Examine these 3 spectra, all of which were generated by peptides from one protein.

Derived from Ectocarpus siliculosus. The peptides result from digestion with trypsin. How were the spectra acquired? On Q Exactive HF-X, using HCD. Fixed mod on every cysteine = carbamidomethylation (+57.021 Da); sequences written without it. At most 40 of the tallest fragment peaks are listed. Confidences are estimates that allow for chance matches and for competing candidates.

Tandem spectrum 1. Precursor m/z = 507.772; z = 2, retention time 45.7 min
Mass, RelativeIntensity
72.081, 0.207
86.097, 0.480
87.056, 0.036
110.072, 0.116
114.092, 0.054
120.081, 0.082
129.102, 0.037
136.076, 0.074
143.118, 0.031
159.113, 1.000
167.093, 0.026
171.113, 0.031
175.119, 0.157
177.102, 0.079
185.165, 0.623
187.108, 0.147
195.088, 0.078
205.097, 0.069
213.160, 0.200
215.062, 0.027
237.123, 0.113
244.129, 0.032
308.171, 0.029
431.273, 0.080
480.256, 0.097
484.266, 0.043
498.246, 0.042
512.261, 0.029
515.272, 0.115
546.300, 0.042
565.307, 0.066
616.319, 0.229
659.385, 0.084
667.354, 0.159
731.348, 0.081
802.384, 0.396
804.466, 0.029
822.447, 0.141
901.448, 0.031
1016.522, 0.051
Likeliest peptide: LVADTPGWR (confidence 99%)
Marked peaks:
  185.165 a2
  86.097 imm. L/I
  802.384 y7
  616.319 y5
  72.081 imm. V
  213.160 b2
  175.119 y1
  515.272 y4
  731.348 y6
  498.246 y4-NH3
  143.118 int VA-CO
  901.448 y8
  171.113 int VA
Likely also present: SVGFIGHYLDQKR [z=3] - b2 187.108, b3 244.129, y3 431.273, y4 546.300, y5 659.385, y6 822.447, y8 1016.522

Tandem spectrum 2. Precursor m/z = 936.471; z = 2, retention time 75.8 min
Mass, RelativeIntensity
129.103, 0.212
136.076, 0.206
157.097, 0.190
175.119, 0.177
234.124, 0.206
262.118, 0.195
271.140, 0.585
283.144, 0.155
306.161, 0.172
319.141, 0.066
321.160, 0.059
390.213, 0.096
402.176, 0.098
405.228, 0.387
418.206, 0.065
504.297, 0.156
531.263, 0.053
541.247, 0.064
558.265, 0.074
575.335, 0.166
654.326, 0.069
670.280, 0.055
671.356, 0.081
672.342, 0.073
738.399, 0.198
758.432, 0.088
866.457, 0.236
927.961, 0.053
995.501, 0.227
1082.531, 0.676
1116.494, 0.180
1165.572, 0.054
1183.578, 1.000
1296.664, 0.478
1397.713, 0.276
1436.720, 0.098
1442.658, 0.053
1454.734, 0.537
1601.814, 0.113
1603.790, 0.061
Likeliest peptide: GVNFGTLTSEQYAVVMR (confidence 99%)
Marked peaks:
  1183.578 y10
  1082.531 y9
  271.140 b3
  1454.734 y13
  1296.664 y11
  405.228 y3
  1397.713 y12
  866.457 y7
  995.501 y8
  129.103 a2
  136.076 imm. Y
  234.124 int NF-CO
  738.399 y6
  262.118 int NF
  157.097 b2
  175.119 y1
  306.161 y2
  575.335 y5
  504.297 y4
  1601.814 y14
  1436.720 y13-H2O
  390.213 a4
  671.356 b7-H2O
  558.265 b6-H2O
  672.342 b7-NH3
  319.141 int NFG
  418.206 b4
  1165.572 y10-H2O
  927.961 precursor-NH3^2+

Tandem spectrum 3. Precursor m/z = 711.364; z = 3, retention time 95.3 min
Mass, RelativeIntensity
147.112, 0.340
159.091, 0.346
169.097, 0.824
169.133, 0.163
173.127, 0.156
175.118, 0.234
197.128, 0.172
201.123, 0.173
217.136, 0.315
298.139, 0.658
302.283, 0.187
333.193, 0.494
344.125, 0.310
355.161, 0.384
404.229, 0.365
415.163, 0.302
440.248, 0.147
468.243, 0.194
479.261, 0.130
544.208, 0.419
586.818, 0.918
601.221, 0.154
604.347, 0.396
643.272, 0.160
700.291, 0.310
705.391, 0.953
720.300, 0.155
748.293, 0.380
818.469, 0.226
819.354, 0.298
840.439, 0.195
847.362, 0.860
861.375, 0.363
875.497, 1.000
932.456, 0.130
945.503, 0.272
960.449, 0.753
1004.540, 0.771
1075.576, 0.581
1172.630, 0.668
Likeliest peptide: VPMDAEGFLPAEGITSLAWK (confidence 99%)
Marked peaks:
  875.497 y8
  705.391 y6
  586.818 y11^2+
  847.362 b8
  169.097 int PA
  1004.540 y9
  960.449 b9
  1172.630 y11
  298.139 int PAE
  1075.576 y10
  333.193 y2
  544.208 int PMDAE
  604.347 y5
  355.161 int PAEG
  404.229 y3
  159.091 imm. W
  147.112 y1
  700.291 b7
  344.125 int PMD
  415.163 int PMDA
  818.469 y7
  468.243 int PAEGI
  201.123 int SL
  197.128 b2
  169.133 a2
  643.272 b6
  173.127 int SL-CO
  932.456 a9

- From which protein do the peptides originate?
  Uncharacterized protein (Esi_0016_0019, D7FLH0).

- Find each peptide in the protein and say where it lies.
  GVNFGTLTSEQYAVVMR (176-192), LVADTPGWR (291-299), VPMDAEGFLPAEGITSLAWK (372-391).

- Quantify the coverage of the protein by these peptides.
  Covered: 46 of 446 residues = 10%.